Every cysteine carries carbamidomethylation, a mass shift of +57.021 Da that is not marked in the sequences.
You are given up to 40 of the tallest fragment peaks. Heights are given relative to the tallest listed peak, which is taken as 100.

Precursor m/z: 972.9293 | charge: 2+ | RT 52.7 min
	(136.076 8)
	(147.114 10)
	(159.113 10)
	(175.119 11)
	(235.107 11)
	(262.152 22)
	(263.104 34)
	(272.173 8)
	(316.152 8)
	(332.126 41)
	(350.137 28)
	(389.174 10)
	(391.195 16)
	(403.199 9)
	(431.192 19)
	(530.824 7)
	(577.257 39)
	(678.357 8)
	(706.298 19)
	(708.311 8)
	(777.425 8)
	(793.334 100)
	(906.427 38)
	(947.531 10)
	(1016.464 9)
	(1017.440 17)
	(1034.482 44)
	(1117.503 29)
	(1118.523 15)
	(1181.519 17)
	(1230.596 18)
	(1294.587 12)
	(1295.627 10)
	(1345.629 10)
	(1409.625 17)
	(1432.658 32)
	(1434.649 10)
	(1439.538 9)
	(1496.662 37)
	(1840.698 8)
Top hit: FDSVSDLM(ox)QLSEGEESR 0.99
Formula: C79H125N21O34S | Theoretical neutral mass: 1943.8419 Da | Precursor error: +1.1 ppm | Source protein: Hygromycin resistance protein (Q20BM3) | Position in protein: 19-35 | Measured neutral mass: 1943.844 Da | Order taken from the database: F1-D2, G13-E14
Peak annotations:
ion	m/z
y1	175.119
a2	235.107
y2	262.152
b2	263.104
internal-SDL	316.152
b3-18	332.126
b3	350.137
y3	391.195
b4-18	431.192
y5	577.257
y6	706.298
y7	793.334
y8	906.427
y9-18	1016.464
y9-17	1017.440
y9	1034.482
y10	1181.519
y11-64	1230.596
y11	1294.587
y12-64	1345.629
y12	1409.625
y13-64	1432.658
y13	1496.662

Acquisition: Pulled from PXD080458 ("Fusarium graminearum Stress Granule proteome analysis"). The sample is from Fusarium graminearum. The sample: extract: stress granule-enriched fraction. Digestion of the proteins employed trypsin. Instrument for these spectra: Q Exactive.